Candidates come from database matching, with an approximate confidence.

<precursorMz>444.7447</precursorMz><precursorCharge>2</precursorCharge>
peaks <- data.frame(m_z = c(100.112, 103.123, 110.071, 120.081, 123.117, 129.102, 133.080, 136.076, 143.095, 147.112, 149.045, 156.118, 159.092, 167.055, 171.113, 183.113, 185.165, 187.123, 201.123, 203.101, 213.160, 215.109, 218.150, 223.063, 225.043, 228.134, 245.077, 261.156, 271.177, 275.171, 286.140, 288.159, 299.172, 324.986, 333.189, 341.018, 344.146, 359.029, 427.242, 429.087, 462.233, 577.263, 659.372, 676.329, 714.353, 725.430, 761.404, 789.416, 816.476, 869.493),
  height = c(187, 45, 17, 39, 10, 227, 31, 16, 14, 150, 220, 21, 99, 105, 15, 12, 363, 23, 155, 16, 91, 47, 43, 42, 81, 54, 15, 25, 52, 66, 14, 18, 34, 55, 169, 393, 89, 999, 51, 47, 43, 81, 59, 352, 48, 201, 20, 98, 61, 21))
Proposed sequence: VIVDEWK
Reliability: high
Precursor mass error: -0.5 ppm; Explained intensity: 34%; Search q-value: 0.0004
Fragment annotation:
129.102  y1-H2O
147.112  y1
159.092  immonium W
185.165  a2
213.160  b2
333.189  y2
344.146  int VDE
462.233  y3
577.263  y4
676.329  y5
789.416  y6

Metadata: Protease used: trypsin.